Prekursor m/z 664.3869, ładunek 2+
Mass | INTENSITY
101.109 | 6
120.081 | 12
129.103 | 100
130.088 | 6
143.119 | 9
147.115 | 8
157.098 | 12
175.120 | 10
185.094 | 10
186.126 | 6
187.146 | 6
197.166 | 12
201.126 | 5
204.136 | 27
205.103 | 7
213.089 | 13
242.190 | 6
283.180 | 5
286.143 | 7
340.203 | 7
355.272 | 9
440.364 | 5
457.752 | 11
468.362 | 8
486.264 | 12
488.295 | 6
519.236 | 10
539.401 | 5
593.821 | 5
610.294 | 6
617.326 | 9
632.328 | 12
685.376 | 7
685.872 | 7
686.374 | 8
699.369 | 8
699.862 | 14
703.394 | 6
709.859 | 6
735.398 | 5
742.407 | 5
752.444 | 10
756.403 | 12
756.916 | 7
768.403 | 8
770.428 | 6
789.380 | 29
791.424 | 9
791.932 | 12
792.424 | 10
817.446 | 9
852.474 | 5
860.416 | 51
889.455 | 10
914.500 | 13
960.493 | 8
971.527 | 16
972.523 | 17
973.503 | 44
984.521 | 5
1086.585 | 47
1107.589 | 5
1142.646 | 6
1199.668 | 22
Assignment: KLLLAGDEEALR, 99%
Precursor error: +6.4 ppm
Matched intensity: 32%
Backbone bonds with an ion: 8 of 11
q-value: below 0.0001
Source protein: Uncharacterized protein (C3Y92_01315, A0A4P6HLI5)
Residues: 20-31
Precursor neutral mass: 1326.759 Da
Order taken from the database: G6-D7, E9-L11
Fragment ions:
* 101.109 = a1
* 175.120 = y1
* 242.190 = b2
* 355.272 = b3
* 440.364 = a4
* 468.362 = b4
* 488.295 = y4
* 539.401 = b5
* 617.326 = y5
* 789.380 = y7
* 860.416 = y8
* 973.503 = y9
* 1086.585 = y10
* 1199.668 = y11

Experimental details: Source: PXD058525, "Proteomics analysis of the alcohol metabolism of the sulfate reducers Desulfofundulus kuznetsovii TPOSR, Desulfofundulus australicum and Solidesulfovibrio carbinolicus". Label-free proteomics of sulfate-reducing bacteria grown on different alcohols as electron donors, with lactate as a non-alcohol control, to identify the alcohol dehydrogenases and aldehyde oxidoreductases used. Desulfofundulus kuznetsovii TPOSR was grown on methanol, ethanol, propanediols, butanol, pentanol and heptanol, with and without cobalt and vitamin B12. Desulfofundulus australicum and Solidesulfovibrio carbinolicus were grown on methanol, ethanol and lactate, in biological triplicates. Proteins were proteolysed with trypsin. The measurements used Orbitrap Exploris 480 as the mass spectrometer and HCD for fragmentation.